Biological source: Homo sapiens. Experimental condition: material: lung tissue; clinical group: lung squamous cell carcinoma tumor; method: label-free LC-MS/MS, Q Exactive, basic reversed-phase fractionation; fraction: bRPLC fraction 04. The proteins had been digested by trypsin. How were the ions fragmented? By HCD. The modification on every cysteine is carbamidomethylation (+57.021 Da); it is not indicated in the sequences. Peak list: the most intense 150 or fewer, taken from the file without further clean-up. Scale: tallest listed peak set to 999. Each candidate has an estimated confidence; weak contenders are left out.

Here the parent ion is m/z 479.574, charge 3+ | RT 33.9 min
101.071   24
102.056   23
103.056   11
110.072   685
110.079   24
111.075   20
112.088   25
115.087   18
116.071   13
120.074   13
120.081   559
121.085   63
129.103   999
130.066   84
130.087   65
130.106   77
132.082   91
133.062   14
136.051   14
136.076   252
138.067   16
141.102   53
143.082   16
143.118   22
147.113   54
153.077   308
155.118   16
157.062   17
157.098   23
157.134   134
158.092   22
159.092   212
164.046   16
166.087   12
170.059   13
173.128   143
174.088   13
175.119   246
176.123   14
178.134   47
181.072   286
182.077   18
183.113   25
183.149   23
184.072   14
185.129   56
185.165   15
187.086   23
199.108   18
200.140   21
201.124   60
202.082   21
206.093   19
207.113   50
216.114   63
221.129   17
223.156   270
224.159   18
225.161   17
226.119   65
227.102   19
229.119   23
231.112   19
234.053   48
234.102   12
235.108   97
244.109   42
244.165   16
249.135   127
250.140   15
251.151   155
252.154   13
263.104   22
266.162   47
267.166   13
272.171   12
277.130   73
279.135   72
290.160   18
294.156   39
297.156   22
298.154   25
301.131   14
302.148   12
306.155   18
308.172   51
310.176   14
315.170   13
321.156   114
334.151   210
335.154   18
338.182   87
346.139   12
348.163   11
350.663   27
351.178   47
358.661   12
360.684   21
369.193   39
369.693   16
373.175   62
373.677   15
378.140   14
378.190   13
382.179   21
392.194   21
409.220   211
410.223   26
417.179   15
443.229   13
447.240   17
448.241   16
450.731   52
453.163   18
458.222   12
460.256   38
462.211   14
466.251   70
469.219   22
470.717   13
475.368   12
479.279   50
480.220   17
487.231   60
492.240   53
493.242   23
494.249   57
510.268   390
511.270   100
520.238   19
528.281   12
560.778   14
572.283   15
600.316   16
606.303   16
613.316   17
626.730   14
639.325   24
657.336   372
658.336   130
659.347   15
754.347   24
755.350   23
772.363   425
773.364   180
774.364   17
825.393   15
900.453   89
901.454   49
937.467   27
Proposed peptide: (+43.01)-HIGWKDFTAYR (prob. 99%)
Calculated monoisotopic mass: 1435.6997 Da; Backbone bonds with an ion: 10 of 10; Neutral mass: 1435.700 Da
Assigned peaks: 110.072 -> imm(H); 120.081 -> imm(F); 772.363 -> y6; 510.268 -> y4; 657.336 -> y5; 153.077 -> a1; 181.072 -> b1; 136.076 -> imm(Y); 175.119 -> y1; 159.092 -> imm(W); 409.220 -> y3; 773.364 -> y6 iso1; 658.336 -> y5 iso1; 321.156 -> y2-NH3; 511.270 -> y4 iso1; 235.108 -> internal AY; 900.453 -> y7; 338.182 -> y2; 121.085 -> imm(F) iso1; 216.114 -> internal GW-CO; 487.231 -> internal GWKD; 450.731 -> y7^2; 207.113 -> internal AY-CO; 901.454 -> y7 iso1; 351.178 -> b3; 266.162 -> a2; 244.109 -> internal GW; 294.156 -> b2; 410.223 -> y3 iso1; 112.088 -> imm(R-NH3); 754.347 -> y6-H2O; 639.325 -> y5-H2O; 755.350 -> y6-H2O iso1; 158.092 -> y1-NH3; 263.104 -> internal DF; 382.179 -> b6-NH3^2; 392.194 -> y3-NH3; 111.075 -> imm(H) iso1; 182.077 -> b1 iso1; 774.364 -> y6 iso2; 572.283 -> y9^2; 176.123 -> y1 iso1; 267.166 -> a2 iso1